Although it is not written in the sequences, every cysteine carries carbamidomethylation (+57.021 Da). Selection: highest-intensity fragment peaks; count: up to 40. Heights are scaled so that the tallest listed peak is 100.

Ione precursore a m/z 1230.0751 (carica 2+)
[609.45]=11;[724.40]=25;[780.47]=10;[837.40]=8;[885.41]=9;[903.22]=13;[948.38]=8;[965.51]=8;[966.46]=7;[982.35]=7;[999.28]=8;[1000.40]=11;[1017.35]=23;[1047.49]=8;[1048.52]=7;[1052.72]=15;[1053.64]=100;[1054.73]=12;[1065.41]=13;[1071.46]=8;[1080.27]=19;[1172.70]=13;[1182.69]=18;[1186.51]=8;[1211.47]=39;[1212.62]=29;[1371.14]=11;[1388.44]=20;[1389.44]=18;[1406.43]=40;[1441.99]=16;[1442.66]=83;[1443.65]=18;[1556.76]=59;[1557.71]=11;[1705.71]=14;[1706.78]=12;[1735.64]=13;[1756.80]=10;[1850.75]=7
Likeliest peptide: NEQTDDSINPYEPLIDWFTR(+6)
Estimated probability: 0.90
Close rivals: none in contention
Modified residues: a heavy SILAC label on R20
Chemical formula: C103[13C]6H157N27O38
Calculated mass: 2458.1384 Da
Share of listed intensity explained: 59%
From protein: Ribosome biogenesis protein ERB1 (ERB1, Q04660)
Interpreted peaks:
ion	m/z
b8-H2O	885.41
b8	903.22
b9-H2O	999.28
b9-NH3	1000.40
b9	1017.35
y8	1053.64
y8 isotope	1054.73
y9	1182.69
b12-H2O	1388.44
b12-H2O isotope	1389.44
b12	1406.43
y11	1442.66
y11 isotope	1443.65
y12	1556.76
y12 isotope	1557.71
y14	1756.80

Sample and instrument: This sample is of Saccharomyces cerevisiae origin. The sample: run type: fraction series; material: mother cells; time: one synchronized cell cycle from virgin G1 cells; fraction: 1. Protease for the digest: trypsin. The data come from LTQ Orbitrap. Low-resolution MS/MS; allow 0.5 m/z on fragment masses.